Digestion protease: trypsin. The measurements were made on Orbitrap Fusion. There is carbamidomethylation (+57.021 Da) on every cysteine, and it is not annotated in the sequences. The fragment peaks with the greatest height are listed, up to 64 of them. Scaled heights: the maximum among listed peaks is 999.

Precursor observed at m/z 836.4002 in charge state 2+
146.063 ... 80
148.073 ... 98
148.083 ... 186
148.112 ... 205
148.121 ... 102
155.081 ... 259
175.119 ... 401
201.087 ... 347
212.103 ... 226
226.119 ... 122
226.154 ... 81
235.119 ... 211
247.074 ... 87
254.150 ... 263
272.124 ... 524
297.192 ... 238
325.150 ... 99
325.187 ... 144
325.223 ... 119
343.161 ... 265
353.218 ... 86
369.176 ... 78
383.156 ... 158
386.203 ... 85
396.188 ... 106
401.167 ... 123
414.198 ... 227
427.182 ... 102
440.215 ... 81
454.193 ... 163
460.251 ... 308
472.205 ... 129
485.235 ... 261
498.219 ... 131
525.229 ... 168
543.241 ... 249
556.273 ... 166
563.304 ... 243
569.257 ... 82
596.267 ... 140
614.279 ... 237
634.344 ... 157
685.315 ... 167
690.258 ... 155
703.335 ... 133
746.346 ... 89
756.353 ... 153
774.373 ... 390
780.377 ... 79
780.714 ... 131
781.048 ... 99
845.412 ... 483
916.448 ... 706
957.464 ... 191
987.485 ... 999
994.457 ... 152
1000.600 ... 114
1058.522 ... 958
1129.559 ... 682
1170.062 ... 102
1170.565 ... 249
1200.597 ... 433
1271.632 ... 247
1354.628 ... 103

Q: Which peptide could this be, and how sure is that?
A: EAAEAAAAAAAAQDAVDR
Certainty: 99%

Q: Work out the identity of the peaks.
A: 175.12: y(1), 201.09: b(2), 272.12: b(3), 343.16: internal-AAEA, 383.16: b(4)-H2O, 401.17: b(4), 414.20: internal-QDAV, 454.19: b(5)-H2O, 460.25: y(4), 472.21: b(5), 525.23: b(6)-H2O, 543.24: b(6), 556.27: y(12)-H2O++, 596.27: b(7)-H2O, 614.28: b(7), 685.32: b(8), 703.34: y(6), 756.35: b(9), 774.37: y(7), 845.41: y(8), 916.45: y(9), 987.49: y(10), 1058.52: y(11), 1129.56: y(12), 1200.60: y(13), 1271.63: y(14)

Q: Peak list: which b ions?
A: b2, b3, b4, b5, b6, b7, b8 and b9.

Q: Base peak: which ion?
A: m/z 987.485 is labelled y(10), which refers to the last 10 residues (AAAAQDAVDR), charge 1+.

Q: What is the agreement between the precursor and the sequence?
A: Theory gives m/z 836.4003; the error is then -0.1 ppm.

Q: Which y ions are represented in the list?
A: y1, y4, y6, y7, y8, y9, y10, y11, y12, y13 and y14.